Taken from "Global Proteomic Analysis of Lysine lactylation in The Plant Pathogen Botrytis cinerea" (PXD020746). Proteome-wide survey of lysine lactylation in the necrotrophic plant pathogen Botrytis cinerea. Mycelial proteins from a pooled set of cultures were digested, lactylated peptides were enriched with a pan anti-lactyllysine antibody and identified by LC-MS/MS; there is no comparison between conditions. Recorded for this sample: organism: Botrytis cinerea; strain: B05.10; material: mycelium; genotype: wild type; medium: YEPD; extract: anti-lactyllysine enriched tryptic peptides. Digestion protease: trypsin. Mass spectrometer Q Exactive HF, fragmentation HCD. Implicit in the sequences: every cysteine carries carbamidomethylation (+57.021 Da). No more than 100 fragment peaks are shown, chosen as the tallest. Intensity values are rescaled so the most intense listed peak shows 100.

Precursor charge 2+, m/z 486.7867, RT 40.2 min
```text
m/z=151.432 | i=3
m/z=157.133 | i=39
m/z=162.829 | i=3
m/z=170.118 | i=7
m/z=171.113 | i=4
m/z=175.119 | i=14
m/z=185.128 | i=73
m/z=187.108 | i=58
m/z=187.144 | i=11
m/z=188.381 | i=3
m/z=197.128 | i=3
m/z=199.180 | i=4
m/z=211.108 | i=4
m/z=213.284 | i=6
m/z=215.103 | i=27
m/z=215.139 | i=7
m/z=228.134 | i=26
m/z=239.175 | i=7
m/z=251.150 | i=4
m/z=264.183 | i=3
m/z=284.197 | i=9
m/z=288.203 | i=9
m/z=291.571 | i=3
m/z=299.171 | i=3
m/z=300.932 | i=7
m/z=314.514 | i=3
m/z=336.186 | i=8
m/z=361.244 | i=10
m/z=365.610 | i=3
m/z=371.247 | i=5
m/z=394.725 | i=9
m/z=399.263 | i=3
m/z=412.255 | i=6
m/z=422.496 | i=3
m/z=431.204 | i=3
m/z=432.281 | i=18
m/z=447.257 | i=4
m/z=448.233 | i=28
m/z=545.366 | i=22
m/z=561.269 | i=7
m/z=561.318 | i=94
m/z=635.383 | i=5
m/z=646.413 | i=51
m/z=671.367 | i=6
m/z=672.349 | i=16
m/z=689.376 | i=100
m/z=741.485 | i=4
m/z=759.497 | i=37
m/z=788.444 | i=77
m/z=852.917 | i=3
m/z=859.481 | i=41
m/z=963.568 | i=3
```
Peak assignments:
a2 157.133
internal AV 171.113
y1 175.119
b2 185.128
internal VQ 228.134
b3 284.197
y2 288.203
internal AVQ 299.171
y6 2+ 394.725
b4 412.255
y3-NH3 431.204
y3 448.233
y4 561.318
y5-NH3 672.349
y5 689.376
y6 788.444
y7 859.481
ID: LAVQLCIR
Probability correct: 99%
Modified residues: only the fixed ones
Precursor error: +0.2 ppm
Share of listed intensity explained: 61%
Backbone bonds with an ion: 7 of 7
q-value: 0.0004
Measured neutral mass: 971.559 Da
Order not fixed by the main ion series: none